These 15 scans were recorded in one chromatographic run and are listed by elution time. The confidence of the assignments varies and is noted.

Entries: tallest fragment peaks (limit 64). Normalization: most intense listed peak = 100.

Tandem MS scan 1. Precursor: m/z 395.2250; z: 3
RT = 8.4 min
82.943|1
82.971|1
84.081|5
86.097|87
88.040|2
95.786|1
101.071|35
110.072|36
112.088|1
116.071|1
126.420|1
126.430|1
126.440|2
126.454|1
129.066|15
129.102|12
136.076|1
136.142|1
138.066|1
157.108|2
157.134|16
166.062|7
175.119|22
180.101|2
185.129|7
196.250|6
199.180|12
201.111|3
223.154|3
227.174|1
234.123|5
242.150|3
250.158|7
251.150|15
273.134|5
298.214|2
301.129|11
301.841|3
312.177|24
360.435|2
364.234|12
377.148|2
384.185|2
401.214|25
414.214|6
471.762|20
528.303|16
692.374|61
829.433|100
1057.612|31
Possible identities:
1. GAIIHYKPER (almost certain)
Bond coverage: 6 of 9; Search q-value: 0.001; Species: Sordaria macrospora
Explained peaks: Imm-K-NH3 (84.08) | Imm-L/I (86.10) | a(2) (101.07) | Imm-H (110.07) | Imm-R-NH3 (112.09) | b(2) (129.07) | Imm-Y (136.08) | y(1)-H2O (157.11) | int(AI-CO) (157.13) | y(1) (175.12) | int(AI) (185.13) | int(II-CO) (199.18) | y(3)++ (201.11) | int(IH-CO) (223.15) | int(II) (227.17) | b(3) (242.15) | int(IH) (251.15) | int(HY-CO) (273.13) | int(AII) (298.21) | int(HY) (301.13) | int(IIH) (364.23) | y(3)-NH3 (384.19) | y(3) (401.21) | int(IHY) (414.21) | y(7)++ (471.76) | y(8)++ (528.30) | y(5) (692.37) | y(6) (829.43)

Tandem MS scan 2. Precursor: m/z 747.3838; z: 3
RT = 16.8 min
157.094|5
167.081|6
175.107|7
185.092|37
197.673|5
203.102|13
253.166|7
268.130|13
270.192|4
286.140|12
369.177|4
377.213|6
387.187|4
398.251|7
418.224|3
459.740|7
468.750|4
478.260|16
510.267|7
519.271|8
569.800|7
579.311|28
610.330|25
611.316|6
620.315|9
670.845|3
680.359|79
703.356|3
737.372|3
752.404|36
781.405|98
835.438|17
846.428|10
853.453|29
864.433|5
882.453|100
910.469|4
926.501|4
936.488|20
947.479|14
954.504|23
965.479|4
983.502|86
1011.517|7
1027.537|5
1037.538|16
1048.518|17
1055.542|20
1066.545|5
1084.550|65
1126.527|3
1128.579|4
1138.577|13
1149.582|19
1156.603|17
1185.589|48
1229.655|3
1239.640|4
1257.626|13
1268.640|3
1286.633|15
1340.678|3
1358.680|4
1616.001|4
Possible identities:
1. IRQPN(deam)AATTTTTTTTTTTTTR (highly likely)
Bond coverage: 15 of 20; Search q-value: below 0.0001; Species: Sordaria macrospora
Explained peaks: int(TT-CO) (175.11) | int(TT-H2O) (185.09) | int(TT) (203.10) | b(2)-NH3 (253.17) | b(2) (270.19) | y(3) (377.21) | b(3) (398.25) | b(8)-H2O++ (418.22) | b(9)-H2O++ (468.75) | y(4) (478.26) | b(10)-H2O++ (519.27) | b(11)-H2O++ (569.80) | y(5) (579.31) | b(5) (610.33) | b(12)-H2O++ (620.32) | b(13)-H2O++ (670.85) | y(6) (680.36) | b(7) (752.40) | y(7) (781.41) | b(8)-H2O (835.44) | b(8) (853.45) | y(8)-H2O (864.43) | y(8) (882.45) | a(9) (926.50) | b(9)-H2O (936.49) | b(9) (954.50) | y(9)-H2O (965.48) | y(9) (983.50) | b(10)-H2O (1037.54) | b(10) (1055.54) | y(10)-H2O (1066.55) | y(10) (1084.55) | b(11)-H2O (1138.58) | b(11) (1156.60) | y(11) (1185.59) | a(12) (1229.66) | b(12)-H2O (1239.64) | b(12) (1257.63) | y(12)-H2O (1268.64) | y(12) (1286.63) | b(13)-H2O (1340.68) | b(13) (1358.68)

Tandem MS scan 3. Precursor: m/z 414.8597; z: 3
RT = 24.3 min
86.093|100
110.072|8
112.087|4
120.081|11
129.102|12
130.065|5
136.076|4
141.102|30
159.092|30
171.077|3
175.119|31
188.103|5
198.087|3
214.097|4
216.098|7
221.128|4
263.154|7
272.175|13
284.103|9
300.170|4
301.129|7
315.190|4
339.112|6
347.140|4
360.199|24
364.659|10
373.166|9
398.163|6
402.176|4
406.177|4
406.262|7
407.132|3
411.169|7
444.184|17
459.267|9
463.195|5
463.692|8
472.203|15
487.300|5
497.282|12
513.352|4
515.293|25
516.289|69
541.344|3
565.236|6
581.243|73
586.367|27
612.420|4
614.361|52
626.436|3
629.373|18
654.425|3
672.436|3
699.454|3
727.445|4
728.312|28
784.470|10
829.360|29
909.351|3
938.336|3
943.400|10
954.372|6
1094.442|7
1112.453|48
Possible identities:
1. LWNTFHD(-h2o)GDR (about even)
2. LWNTFHDGD(-h2o)R (about even)
Too few site-determining ions to place the modification firmly.
Species: Sordaria macrospora
Explained peaks (best match): Imm-H (110.07) | Imm-R-NH3 (112.09) | Imm-F (120.08) | Imm-W (159.09) | y(1) (175.12) | a(2) (272.18) | b(2) (300.17) | y(6)++ (364.66) | int(WNT) (402.18) | y(7)-H2O++ (406.18) | int(HD(-h2o)GD) (407.13) | y(4) (444.18) | y(8)-H2O++ (463.20) | y(8)-NH3++ (463.69) | y(8)++ (472.20) | y(5) (581.24) | y(6) (728.31) | y(7) (829.36) | y(8) (943.40) | y(9)-NH3 (1112.45)

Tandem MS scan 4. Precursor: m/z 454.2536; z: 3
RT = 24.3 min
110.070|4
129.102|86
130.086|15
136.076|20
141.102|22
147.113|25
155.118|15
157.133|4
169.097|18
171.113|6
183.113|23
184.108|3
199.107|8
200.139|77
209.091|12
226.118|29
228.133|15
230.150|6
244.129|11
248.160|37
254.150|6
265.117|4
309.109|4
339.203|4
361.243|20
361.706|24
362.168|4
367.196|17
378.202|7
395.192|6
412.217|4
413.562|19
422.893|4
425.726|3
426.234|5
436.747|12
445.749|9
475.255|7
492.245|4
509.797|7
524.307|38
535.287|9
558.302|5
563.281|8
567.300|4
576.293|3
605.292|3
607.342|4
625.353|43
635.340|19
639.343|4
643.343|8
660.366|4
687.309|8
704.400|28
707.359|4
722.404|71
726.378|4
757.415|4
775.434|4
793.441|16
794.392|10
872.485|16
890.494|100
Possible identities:
1. NLDKPAPTYLTK (almost certain)
Bond coverage: 10 of 11; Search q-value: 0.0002; Species: Sordaria macrospora
Explained peaks: y(1)-H2O (129.10) | y(1)-NH3 (130.09) | Imm-Y (136.08) | int(PA-CO) (141.10) | y(1) (147.11) | int(PA) (169.10) | int(PT-CO) (171.11) | int(PT) (199.11) | a(2) (200.14) | b(2) (228.13) | y(2)-H2O (230.15) | int(DK) (244.13) | y(2) (248.16) | int(TY) (265.12) | y(3) (361.24) | y(6)++ (361.71) | int(PTY) (362.17) | int(PAPT) (367.20) | int(TYL) (378.20) | int(DKPA) (412.22) | y(8)-H2O++ (436.75) | y(8)++ (445.75) | int(PTYL) (475.26) | b(9)-NH3++ (492.25) | y(9)++ (509.80) | y(4) (524.31) | y(10)-H2O++ (558.30) | y(5)-H2O (607.34) | y(5) (625.35) | b(6) (639.34) | int(PAPTYL) (643.34) | y(6)-H2O (704.40) | y(6) (722.40) | y(7)-H2O (775.43) | y(7) (793.44) | y(8)-H2O (872.49) | y(8) (890.49)

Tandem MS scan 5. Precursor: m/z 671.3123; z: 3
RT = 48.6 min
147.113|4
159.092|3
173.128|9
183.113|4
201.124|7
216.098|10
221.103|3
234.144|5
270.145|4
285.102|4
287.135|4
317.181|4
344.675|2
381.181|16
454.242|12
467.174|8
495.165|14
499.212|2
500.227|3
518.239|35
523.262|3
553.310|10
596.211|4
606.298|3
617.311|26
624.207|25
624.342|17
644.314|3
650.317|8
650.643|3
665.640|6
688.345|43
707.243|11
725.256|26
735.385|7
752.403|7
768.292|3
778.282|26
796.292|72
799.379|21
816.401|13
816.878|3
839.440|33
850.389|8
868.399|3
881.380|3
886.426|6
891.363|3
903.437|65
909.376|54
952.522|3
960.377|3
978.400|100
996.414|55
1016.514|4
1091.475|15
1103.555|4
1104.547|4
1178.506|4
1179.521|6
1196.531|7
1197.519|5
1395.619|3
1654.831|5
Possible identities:
1. C(pyrocam)VDHETALSISQAVHM(ox)SK (more likely than not)
Explained peaks: y(1) (147.11) | int(LS-CO) (173.13) | int(LS-H2O) (183.11) | int(LS) (201.12) | int(SQ) (216.10) | y(2) (234.14) | int(HM(ox)) (285.10) | int(SQA) (287.14) | y(3)-CH4SO (317.18) | y(6)++ (344.68) | y(3) (381.18) | y(4)-CH4SO (454.24) | a(4) (467.17) | b(4) (495.17) | y(4)-H2O (500.23) | y(4) (518.24) | y(5)-CH4SO (553.31) | a(5) (596.21) | y(5) (617.31) | b(5) (624.21) | y(6)-CH4SO (624.34) | parent-NH3+++ (665.64) | y(6) (688.35) | b(6)-H2O (707.24) | b(6) (725.26) | y(7)-CH4SO (752.40) | b(7)-H2O (778.28) | b(7) (796.29) | y(7)-NH3 (799.38) | y(7) (816.40) | y(8)-CH4SO (839.44) | b(16)-NH3++ (881.38) | b(8)-H2O (891.36) | y(8) (903.44) | b(8) (909.38) | y(9)-CH4SO (952.52) | b(9)-H2O (978.40) | b(9) (996.41) | y(9) (1016.51) | b(10)-H2O (1091.48) | y(10) (1103.56) | b(11)-H2O (1178.51) | b(11) (1196.53) | b(13) (1395.62) | y(15) (1654.83)

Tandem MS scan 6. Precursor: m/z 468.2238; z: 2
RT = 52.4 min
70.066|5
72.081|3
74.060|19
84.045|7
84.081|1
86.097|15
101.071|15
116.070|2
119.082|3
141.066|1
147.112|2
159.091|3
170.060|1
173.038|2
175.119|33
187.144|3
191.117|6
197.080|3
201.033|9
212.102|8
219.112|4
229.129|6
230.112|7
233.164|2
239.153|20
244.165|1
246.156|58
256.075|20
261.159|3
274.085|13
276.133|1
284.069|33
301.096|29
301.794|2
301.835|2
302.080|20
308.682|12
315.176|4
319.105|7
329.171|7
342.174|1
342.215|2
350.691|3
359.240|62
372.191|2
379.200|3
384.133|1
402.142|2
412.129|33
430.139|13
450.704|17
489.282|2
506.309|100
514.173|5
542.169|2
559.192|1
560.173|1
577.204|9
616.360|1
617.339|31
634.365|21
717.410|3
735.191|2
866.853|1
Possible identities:
1. C(pyrocam)GTQFLAR (more likely than not)
Explained peaks: Imm-T (74.06) | Imm-Q-NH3 (84.05) | Imm-L/I (86.10) | Imm-Q (101.07) | a(2) (173.04) | y(1) (175.12) | b(2) (201.03) | int(TQ-H2O) (212.10) | y(2)-NH3 (229.13) | int(TQ) (230.11) | int(FL-CO) (233.16) | y(2) (246.16) | int(FL) (261.16) | a(3) (274.09) | int(QF) (276.13) | b(3)-H2O (284.07) | b(3) (302.08) | y(3)-NH3 (342.22) | y(3) (359.24) | a(4) (402.14) | b(4)-H2O (412.13) | b(4) (430.14) | y(4)-NH3 (489.28) | y(4) (506.31) | b(5)-H2O (559.19) | b(5) (577.20) | y(5)-NH3 (617.34) | y(5) (634.37) | y(6)-H2O (717.41)

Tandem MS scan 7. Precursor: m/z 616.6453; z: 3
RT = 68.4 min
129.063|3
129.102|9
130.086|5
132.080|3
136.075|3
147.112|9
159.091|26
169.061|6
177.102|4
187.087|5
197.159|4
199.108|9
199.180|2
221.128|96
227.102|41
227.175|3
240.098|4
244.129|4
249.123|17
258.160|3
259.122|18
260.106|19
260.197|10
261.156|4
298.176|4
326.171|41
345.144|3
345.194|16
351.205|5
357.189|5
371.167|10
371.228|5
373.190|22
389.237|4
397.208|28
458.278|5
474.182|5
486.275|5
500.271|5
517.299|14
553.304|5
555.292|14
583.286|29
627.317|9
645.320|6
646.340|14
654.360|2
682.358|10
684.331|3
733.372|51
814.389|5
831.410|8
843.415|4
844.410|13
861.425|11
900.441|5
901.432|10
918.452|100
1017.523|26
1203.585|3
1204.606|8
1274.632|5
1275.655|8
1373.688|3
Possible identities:
1. TFPEVAWVGQSEQELK (almost certain)
Bond coverage: 13 of 15; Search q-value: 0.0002; Species: Sordaria macrospora
Explained peaks: y(1)-H2O (129.10) | y(1)-NH3 (130.09) | y(1) (147.11) | Imm-W (159.09) | int(PE-CO) (199.11) | a(2) (221.13) | int(PE) (227.10) | b(2) (249.12) | y(2) (260.20) | int(PEV) (326.17) | int(VAW) (357.19) | y(3)-H2O (371.23) | y(3) (389.24) | int(PEVA) (397.21) | int(SEQE) (474.18) | y(4)-NH3 (500.27) | y(4) (517.30) | int(PEVAW) (583.29) | b(6)-H2O (627.32) | b(6) (645.32) | y(5) (646.34) | int(PEVAWV) (682.36) | y(6) (733.37) | b(7) (831.41) | y(7)-H2O (843.42) | y(7)-NH3 (844.41) | y(7) (861.43) | y(8)-H2O (900.44) | y(8)-NH3 (901.43) | y(8) (918.45) | y(9) (1017.52) | y(10) (1203.59) | y(11) (1274.63) | y(12) (1373.69)

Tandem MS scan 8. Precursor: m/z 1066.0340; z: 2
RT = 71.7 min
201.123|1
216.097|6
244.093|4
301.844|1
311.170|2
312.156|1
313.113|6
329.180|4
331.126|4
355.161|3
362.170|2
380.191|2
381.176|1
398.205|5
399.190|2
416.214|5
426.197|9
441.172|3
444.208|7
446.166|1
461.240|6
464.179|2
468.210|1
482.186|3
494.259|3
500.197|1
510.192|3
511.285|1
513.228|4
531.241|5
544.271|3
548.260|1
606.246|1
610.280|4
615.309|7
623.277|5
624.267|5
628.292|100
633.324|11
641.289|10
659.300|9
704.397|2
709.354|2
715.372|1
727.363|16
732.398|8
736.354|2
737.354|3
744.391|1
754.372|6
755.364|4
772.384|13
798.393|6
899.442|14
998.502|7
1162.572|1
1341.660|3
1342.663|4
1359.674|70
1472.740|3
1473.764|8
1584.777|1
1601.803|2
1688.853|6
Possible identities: none found

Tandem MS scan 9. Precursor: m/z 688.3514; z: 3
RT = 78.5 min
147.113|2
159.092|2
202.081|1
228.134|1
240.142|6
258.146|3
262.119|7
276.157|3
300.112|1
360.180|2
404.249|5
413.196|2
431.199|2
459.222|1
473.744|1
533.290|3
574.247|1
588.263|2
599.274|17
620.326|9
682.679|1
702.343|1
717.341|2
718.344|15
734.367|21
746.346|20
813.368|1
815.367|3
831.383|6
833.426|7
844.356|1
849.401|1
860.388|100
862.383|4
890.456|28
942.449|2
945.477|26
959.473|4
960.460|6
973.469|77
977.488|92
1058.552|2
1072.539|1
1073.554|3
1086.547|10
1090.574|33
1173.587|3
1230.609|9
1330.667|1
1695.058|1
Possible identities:
1. C(pyrocam)RLWFNILSGVNSEKEK (more likely than not)
Explained peaks: y(1) (147.11) | Imm-W (159.09) | int(NS) (202.08) | int(NI) (228.13) | y(2)-H2O (258.15) | int(FN) (262.12) | y(2) (276.16) | b(2) (300.11) | y(3) (404.25) | b(3) (413.20) | int(NSEK) (459.22) | y(4) (533.29) | b(4) (599.27) | y(5) (620.33) | parent-NH3+++ (682.68) | y(6)-NH3 (717.34) | a(5) (718.34) | y(6) (734.37) | b(5) (746.35) | y(7) (833.43) | b(6) (860.39) | y(8) (890.46) | a(7) (945.48) | y(9)-H2O (959.47) | y(9)-NH3 (960.46) | b(7) (973.47) | y(9) (977.49) | a(8) (1058.55) | y(10)-NH3 (1073.55) | b(8) (1086.55) | y(10) (1090.57) | b(9) (1173.59) | b(10) (1230.61)

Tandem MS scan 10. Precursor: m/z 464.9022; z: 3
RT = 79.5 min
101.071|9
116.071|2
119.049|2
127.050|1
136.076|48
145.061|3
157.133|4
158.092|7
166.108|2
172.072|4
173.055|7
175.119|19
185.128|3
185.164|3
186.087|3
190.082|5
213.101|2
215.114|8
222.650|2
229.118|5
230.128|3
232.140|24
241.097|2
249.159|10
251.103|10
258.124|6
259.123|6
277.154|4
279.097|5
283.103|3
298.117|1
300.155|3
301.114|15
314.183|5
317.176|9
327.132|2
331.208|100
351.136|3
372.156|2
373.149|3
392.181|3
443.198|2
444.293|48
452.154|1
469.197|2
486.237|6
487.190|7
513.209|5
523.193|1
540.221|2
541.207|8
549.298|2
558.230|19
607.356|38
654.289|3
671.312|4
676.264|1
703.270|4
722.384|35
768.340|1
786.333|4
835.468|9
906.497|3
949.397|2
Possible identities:
1. DGQWALDYIVGR (more likely than not)
Explained peaks: Imm-Q (101.07) | Imm-Y (136.08) | a(2) (145.06) | int(AL-CO) (157.13) | y(1)-NH3 (158.09) | y(3)++ (166.11) | b(2) (173.06) | y(1) (175.12) | int(AL) (185.13) | int(GQ) (186.09) | y(2)-NH3 (215.11) | y(4)++ (222.65) | int(LD) (229.12) | int(WA-CO) (230.13) | y(2) (232.14) | int(YI-CO) (249.16) | int(DY-CO) (251.10) | int(WA) (258.12) | int(YI) (277.15) | int(DY) (279.10) | b(3)-H2O (283.10) | int(ALD) (300.16) | b(3) (301.11) | y(3)-NH3 (314.18) | y(3) (331.21) | int(LDY) (392.18) | y(4) (444.29) | int(WALD) (486.24) | b(4) (487.19) | b(5)-H2O (540.22) | b(5)-NH3 (541.21) | b(5) (558.23) | y(5) (607.36) | b(6)-NH3 (654.29) | b(6) (671.31) | y(6) (722.38) | b(7) (786.33) | y(7) (835.47) | y(8) (906.50) | b(8) (949.40)

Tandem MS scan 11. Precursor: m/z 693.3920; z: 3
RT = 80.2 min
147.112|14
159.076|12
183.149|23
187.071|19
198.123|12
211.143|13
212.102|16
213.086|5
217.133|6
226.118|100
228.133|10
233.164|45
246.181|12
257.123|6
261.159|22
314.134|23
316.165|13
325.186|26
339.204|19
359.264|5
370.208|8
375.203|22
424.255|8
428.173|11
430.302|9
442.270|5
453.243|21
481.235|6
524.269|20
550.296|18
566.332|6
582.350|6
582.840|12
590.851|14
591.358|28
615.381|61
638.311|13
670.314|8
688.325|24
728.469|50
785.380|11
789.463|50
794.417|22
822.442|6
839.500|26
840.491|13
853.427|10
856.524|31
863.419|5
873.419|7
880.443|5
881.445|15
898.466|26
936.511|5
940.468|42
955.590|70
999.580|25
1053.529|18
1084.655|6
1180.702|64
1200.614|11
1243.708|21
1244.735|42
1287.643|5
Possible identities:
1. FINPDTPIPQVQLGQALVK (almost certain)
Bond coverage: 13 of 18; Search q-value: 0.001; Species: Sordaria macrospora
Explained peaks: y(1) (147.11) | int(PI-CO) (183.15) | int(PQ-CO) (198.12) | int(PI) (211.14) | int(NP) (212.10) | int(PD) (213.09) | int(PQ) (226.12) | int(IN) (228.13) | a(2) (233.16) | y(2) (246.18) | int(GQA) (257.12) | b(2) (261.16) | int(PDT) (314.13) | int(INP) (325.19) | int(IPQ) (339.20) | y(3) (359.26) | int(LGQA) (370.21) | b(3) (375.20) | int(NPDT) (428.17) | y(4) (430.30) | int(PQVQ) (453.24) | int(PDTPI) (524.27) | int(PQVQL) (566.33) | y(11)++ (590.85) | y(6) (615.38) | b(6)-H2O (670.31) | b(6) (688.33) | y(7) (728.47) | b(7) (785.38) | y(8)-NH3 (839.50) | y(8) (856.52) | b(8)-NH3 (881.45) | b(8) (898.47) | y(9) (955.59) | y(11) (1180.70)

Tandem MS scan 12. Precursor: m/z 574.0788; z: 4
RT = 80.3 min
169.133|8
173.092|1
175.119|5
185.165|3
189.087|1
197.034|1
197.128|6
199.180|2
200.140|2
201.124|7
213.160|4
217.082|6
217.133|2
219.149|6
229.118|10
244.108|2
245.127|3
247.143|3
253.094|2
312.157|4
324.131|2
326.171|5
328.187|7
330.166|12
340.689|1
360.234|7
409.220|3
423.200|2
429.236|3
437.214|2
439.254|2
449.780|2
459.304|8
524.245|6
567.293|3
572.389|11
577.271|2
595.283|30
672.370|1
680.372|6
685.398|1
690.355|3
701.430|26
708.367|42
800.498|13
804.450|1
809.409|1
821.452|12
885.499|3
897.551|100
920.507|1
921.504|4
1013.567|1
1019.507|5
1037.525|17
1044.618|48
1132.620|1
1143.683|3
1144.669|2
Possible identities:
1. TAVHDAILTDLVFPVEIVGKR (almost certain)
Bond coverage: 16 of 20; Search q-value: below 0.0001; Species: Sordaria macrospora
Explained peaks: int(PV-CO) (169.13) | b(2) (173.09) | y(1) (175.12) | int(LV-CO) (185.17) | int(TD-CO) (189.09) | int(PV) (197.13) | int(DL-CO) (201.12) | int(LV) (213.16) | int(TD) (217.08) | int(FP-CO) (217.13) | int(VF-CO) (219.15) | int(DL) (229.12) | int(FP) (245.13) | int(VF) (247.14) | int(HD) (253.09) | int(LTD-H2O) (312.16) | int(HDA) (324.13) | int(PVE) (326.17) | int(DLV) (328.19) | int(LTD) (330.17) | y(3) (360.23) | b(4) (409.22) | int(AVHD) (423.20) | int(TDLV) (429.24) | int(HDAI) (437.21) | int(PVEI) (439.25) | y(4) (459.30) | b(5) (524.25) | y(5) (572.39) | b(6)-H2O (577.27) | b(6) (595.28) | a(7) (680.37) | b(7)-H2O (690.36) | y(6) (701.43) | b(7) (708.37) | y(7) (800.50) | b(8) (821.45) | y(8) (897.55) | b(10)-H2O (1019.51) | b(10) (1037.53) | y(9) (1044.62) | y(10) (1143.68)

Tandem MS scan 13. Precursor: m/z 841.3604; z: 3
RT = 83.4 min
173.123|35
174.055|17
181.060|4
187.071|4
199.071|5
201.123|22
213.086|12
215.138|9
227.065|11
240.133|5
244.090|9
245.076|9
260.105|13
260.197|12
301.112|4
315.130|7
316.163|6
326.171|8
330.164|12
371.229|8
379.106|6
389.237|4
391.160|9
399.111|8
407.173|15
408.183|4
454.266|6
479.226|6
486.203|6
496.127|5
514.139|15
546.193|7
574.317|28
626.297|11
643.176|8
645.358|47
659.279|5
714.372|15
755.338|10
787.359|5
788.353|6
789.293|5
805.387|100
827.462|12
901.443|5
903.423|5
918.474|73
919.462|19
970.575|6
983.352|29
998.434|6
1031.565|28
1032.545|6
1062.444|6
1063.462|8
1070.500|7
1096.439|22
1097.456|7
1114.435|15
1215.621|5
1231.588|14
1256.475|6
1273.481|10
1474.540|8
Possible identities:
1. VC(cam)FVGGFDDFGEEGSYEFANM(ox)K picked at isotope +1 (highly likely)
Bond coverage: 6 of 21; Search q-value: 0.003; Species: Sordaria macrospora
Explained peaks: b(2) (260.11) | y(3)-NH3 (391.16) | b(3) (407.17) | y(4) (479.23) | y(5) (626.30) | y(6) (755.34) | y(9) (1062.44)

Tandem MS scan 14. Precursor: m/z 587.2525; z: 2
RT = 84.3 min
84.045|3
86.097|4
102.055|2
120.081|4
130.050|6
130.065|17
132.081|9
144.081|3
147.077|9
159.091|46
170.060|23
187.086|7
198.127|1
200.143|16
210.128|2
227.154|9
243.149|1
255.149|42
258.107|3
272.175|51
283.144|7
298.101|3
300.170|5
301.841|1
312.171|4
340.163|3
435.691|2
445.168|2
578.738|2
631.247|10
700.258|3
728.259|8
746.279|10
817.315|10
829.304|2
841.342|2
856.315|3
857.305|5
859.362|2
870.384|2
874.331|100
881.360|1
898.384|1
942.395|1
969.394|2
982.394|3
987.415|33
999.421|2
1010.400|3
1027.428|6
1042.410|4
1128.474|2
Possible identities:
1. WLGGEWFEQ with a sodium ion in place of a proton (+21.982 Da); the site is not settled (highly likely)
Species: Sordaria macrospora
Explained peaks: Imm-E-H2O (84.05) | Imm-L/I (86.10) | Imm-E (102.06) | Imm-F (120.08) | y(1)-NH3 (130.05) | y(1) (147.08) | Imm-W (159.09) | a(2) (272.18) | y(2) (298.10) | b(2) (300.17) | y(3) (445.17) | parent-NH3++ (578.74) | y(4) (631.25) | y(6) (817.32) | y(7)-H2O (856.32) | y(7)-NH3 (857.31) | y(7) (874.33) | y(8)-H2O (969.39) | y(8) (987.42) | b(8) (1027.43)

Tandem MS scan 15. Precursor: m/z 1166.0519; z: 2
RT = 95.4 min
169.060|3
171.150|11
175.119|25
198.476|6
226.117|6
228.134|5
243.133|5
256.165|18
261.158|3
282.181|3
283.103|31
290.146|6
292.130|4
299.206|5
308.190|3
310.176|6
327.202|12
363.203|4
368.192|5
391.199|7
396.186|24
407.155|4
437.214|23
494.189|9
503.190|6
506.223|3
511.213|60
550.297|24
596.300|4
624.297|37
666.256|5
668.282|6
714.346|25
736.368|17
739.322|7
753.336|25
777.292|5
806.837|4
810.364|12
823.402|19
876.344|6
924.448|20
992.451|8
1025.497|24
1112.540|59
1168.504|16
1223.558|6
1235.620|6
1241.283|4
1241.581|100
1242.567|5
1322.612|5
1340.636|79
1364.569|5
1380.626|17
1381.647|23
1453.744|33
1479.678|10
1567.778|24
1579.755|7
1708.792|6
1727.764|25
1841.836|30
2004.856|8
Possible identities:
1. AN(-nh3)NLDIEVVNVDLEAANEDYK (about even)
2. ANN(-nh3)LDIEVVNVDLEAANEDYK (less likely)
Too few site-determining ions to place the modification firmly.
Explained peaks (best match): b(2) (169.06) | b(3) (283.10) | y(2) (310.18) | a(4) (368.19) | b(4) (396.19) | b(5)-NH3 (494.19) | b(5) (511.21) | a(6) (596.30) | b(6) (624.30) | y(5) (668.28) | y(6) (739.32) | b(7) (753.34) | y(7) (810.36) | y(12) (1380.63) | y(13) (1479.68)

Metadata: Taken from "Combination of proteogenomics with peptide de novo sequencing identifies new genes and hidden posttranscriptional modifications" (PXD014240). Organism: Sordaria macrospora. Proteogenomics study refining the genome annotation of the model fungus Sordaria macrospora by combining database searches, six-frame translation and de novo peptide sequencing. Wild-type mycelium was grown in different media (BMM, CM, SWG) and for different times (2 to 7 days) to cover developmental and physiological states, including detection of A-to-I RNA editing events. Conditions of this sample: strain: R19027 (wild type); genotype: wild type; genome: PRJNA391581; material: mycelium; time: 7 days; medium: BMM liquid medium; method: trypsin digestion, pH 8. The sample was digested using trypsin.